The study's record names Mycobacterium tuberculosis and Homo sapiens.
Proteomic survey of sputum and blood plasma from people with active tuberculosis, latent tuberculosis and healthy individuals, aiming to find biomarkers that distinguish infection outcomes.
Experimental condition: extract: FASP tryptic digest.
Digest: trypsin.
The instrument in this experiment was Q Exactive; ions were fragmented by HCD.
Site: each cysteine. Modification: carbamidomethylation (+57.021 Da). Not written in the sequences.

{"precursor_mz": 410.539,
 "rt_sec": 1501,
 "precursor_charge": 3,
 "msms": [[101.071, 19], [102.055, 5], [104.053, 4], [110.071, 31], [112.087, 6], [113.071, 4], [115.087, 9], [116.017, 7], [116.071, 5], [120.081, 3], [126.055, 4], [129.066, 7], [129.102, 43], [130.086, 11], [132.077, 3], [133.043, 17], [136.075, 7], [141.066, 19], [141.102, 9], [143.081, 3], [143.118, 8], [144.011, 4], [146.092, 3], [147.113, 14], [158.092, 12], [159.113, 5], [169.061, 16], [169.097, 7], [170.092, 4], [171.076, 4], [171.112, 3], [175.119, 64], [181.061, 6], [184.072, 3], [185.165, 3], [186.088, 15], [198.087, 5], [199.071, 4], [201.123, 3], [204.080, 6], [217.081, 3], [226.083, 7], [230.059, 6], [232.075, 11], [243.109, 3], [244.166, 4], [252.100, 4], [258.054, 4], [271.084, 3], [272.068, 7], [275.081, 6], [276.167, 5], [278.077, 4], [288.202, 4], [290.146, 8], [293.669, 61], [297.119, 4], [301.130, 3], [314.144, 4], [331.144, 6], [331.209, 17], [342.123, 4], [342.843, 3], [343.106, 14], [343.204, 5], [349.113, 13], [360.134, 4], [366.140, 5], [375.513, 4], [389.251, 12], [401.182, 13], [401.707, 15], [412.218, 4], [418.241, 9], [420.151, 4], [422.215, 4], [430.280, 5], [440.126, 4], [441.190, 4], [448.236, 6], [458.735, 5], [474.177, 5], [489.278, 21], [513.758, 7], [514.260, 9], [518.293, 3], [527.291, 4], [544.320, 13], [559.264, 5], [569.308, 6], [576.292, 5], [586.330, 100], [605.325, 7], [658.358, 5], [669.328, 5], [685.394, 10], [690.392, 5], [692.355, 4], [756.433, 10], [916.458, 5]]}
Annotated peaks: y1 +R = 175.119 | y2 +D = 290.146 | y3 +K = 418.241 | y4 +A = 489.278 | y5 +P = 586.330 | y5++ = 293.669 | y6 +V = 685.394 | y6++ = 343.204 | y7 +A = 756.433 | y8 +C = 916.458 | y8++ = 458.735 | b2 +AN = 186.088 | b3 +Q = 314.144 | b4 +C = 474.177 | y5-NH3 = 569.308 | y9-H2O++ = 513.758 | y9-NH3++ = 514.260 | b2-NH3 = 169.061 | b3-NH3 = 297.119 | a2 = 158.092 | CAV internal = 331.144 | QCA internal = 360.134 | PAKD internal = 412.218 | imm(Q) = 101.071 | imm(R-NH3) = 112.087 | imm(C(cam)) = 133.043
Candidates, best first:
- ANQCAVPAKDR, probability 99%
Chemical formula: C49H84N18O17S
Backbone bonds with an ion: 9 of 10
Source protein: Trefoil factor 3 (TFF3, Q07654)
Residues: 29-39
Neutral mass: 1228.595 Da
Specificity: one end was not made by the enzyme
Residues whose order the peaks leave open: A1-N2